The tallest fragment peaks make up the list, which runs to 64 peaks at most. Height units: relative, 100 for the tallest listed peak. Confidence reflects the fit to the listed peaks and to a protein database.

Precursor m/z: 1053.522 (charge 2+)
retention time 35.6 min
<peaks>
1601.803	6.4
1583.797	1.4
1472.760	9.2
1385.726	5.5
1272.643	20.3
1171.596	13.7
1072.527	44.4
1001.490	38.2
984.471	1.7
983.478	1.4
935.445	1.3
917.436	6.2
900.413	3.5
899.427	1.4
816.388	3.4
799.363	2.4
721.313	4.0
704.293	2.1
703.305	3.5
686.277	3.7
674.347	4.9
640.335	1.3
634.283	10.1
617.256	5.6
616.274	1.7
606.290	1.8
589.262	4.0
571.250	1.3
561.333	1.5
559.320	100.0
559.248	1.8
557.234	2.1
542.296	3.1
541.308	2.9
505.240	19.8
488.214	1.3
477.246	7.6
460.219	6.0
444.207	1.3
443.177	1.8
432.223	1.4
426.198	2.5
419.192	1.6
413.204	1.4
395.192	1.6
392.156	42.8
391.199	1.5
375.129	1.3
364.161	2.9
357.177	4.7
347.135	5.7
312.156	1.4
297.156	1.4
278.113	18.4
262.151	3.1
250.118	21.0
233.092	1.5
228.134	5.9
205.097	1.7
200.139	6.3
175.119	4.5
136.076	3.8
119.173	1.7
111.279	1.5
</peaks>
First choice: [+57.0215]-GYNIESLTVAPTEDPSLSR
Reliability: medium
Runners-up: none
Precursor neutral mass: 2105.029 Da
Peak annotations: 559.32 (y(5)), 1072.53 (y(10)), 392.16 (b(3)), 1001.49 (y(9)), 250.12 (a(2)), 1272.64 (y(12)), 505.24 (b(4)), 278.11 (b(2)), 1171.60 (y(11)), 634.28 (b(5)), 1472.76 (y(14)), 477.25 (a(4)), 1601.80 (y(15)), 200.14 (internal NI-28), 917.44 (b(8)-18), 228.13 (internal NI), 617.26 (b(5)-17), 1385.73 (y(13)), 674.35 (y(6)), 357.18 (internal NIE), 175.12 (y(1)), 721.31 (b(6)), 136.08 (immonium Y), 703.31 (b(6)-18), 816.39 (b(7)-18), 542.30 (y(5)-17), 262.15 (y(2)), 364.16 (a(3)), 541.31 (y(5)-18), 704.29 (b(6)-17), 443.18 (internal PTED), 606.29 (a(5)), 616.27 (b(5)-18), 984.47 (y(9)-17), 391.20 (internal YNI), 1583.80 (y(15)-18), 983.48 (y(9)-18), 413.20 (internal DPSL), 444.21 (internal NIES), 375.13 (b(3)-17), 488.21 (b(4)-17), 935.45 (b(8))

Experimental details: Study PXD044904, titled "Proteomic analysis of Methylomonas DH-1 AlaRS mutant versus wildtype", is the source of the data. Taxon: Methylomonas sp. The proteins were cleaved with trypsin. Acquisition details: instrument Q Exactive Plus, fragmentation HCD.